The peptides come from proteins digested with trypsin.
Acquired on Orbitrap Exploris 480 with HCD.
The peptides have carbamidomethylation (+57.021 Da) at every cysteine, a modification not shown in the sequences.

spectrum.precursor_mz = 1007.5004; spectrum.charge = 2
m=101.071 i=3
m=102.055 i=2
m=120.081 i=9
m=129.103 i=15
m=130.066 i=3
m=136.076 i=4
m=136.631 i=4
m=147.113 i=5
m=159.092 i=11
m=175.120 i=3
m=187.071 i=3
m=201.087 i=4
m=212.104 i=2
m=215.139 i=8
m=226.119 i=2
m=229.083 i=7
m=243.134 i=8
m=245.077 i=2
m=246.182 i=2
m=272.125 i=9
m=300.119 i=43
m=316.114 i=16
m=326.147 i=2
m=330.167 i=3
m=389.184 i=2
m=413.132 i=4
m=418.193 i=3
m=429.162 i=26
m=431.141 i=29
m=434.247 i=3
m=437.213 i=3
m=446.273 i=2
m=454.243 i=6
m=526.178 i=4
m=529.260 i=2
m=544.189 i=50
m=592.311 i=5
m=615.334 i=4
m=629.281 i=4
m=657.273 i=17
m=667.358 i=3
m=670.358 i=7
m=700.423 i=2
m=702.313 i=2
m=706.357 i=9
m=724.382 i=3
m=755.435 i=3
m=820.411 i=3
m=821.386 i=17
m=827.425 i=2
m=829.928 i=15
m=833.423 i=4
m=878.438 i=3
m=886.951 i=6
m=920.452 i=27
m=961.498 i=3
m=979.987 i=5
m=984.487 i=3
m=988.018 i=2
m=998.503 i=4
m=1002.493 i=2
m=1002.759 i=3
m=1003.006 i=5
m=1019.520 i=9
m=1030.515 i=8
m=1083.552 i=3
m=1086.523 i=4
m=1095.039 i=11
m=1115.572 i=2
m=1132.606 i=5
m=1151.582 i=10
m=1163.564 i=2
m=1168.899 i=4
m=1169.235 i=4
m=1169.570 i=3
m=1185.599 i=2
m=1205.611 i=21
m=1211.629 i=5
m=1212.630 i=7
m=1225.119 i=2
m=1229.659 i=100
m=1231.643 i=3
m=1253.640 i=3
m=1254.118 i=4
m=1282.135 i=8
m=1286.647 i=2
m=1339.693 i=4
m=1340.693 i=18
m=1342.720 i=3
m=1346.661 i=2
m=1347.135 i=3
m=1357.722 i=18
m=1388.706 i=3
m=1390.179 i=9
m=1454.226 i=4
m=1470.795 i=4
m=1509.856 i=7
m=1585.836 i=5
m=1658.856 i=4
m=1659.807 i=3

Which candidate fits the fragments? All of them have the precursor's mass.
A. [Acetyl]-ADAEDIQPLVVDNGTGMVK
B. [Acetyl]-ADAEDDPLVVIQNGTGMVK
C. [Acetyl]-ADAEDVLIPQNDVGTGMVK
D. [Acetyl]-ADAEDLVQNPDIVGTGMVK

A; [Acetyl]-ADAEDIQPLVVDNGTGMVK. The number of matched b and y ions is 19 for A, 11 for B, 11 for C and 12 for D.

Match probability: 99%
Annotated peaks: 1229.66 = y12 | 544.19 = b5 | 300.12 = b3 | 431.14 = internal DAED | 920.45 = y9 | 429.16 = b4 | 1357.72 = y13 | 1340.69 = y13-NH3 | 821.39 = y8 | 657.27 = b6 | 316.11 = internal DAE | 129.10 = y1-H2O | 1019.52 = y10 | 272.13 = a3 | 706.36 = y7 | 229.08 = b2 | 1212.63 = y12-NH3 | 670.36 = y13-H2O(2+) | 1132.61 = y11 | 1585.84 = y15 | 147.11 = y1 | 592.31 = y6 | 526.18 = b5-H2O | 201.09 = a2 | 1339.69 = y13-H2O | 615.33 = y12(2+) | 1470.80 = y14 | 998.50 = precursor-H2O(2+) | 629.28 = a6 | 187.07 = internal DA | 434.25 = y4 | 101.07 = Q immonium | 226.12 = internal QP | 1115.57 = y11-NH3 | 389.18 = internal TGMV | 102.06 = E immonium | 1002.49 = y10-NH3 | 246.18 = y2 | 245.08 = internal ED
Another precursor seems to contribute: IESEGGFIETWNPNNKPFQCAGVALSR, charge 3, m/z 1007.83; its peaks: 175.12 = y1 | 243.13 = b2 | 330.17 = b3 | 446.27 = y4 | 1205.61 = y11 | 1658.86 = y15